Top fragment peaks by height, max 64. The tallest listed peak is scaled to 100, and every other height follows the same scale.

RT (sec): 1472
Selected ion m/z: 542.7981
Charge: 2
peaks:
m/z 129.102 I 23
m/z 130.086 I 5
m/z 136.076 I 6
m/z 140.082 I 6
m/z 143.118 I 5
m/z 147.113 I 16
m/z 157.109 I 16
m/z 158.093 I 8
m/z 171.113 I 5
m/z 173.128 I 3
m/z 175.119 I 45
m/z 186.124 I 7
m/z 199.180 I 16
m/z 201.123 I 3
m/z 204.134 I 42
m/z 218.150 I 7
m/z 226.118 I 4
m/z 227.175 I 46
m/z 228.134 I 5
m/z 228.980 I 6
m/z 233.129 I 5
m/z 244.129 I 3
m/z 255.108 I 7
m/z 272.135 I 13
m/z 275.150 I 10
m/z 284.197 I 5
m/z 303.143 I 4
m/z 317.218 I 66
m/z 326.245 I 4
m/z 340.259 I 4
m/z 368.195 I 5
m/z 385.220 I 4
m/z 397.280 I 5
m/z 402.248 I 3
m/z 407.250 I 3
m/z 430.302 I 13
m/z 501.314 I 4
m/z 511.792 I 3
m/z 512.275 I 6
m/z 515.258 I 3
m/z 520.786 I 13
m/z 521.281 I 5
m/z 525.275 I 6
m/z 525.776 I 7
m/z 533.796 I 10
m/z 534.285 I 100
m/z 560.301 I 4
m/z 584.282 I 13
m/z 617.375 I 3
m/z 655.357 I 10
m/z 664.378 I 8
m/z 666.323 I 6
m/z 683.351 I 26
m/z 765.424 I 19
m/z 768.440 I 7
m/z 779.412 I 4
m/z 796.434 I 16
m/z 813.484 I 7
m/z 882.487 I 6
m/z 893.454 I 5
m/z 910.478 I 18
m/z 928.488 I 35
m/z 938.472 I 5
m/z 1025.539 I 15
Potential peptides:
1. RYTYVLNR - almost certain
Molecular formula: C49H77N15O13 | Monoisotopic mass: 1083.5825 Da | Precursor mass error: -0.8 ppm | Share of listed intensity explained: 49% | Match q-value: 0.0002 | Stretches of unproven order: none
Fragment annotation: prec-NH3++ (534.29); y1 (175.12); y7 (928.49); b5 (683.35); y6 (765.42); b7 (910.48); b6 (796.43); y1-H2O (157.11); b4 (584.28); y2-NH3 (272.14); prec-H2O++ (533.80); a5 (655.36); y1-NH3 (158.09); y5 (664.38); a6 (768.44); a7 (882.49); b5-NH3 (666.32); Y immonium (136.08); internal LN (228.13); b7-NH3 (893.45); y3-NH3 (385.22); y4 (501.31); b6-NH3 (779.41); b2-NH3 (303.14); y3 (402.25)

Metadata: Conditions of this sample: organism: Metallosphaera javensis and Candidatus Micrarchaeota ARM-1; material: whole cells; treatment: co-culture with symbiont ARM-1. Digested with trypsin. Measured on Orbitrap Exploris 480 (HCD).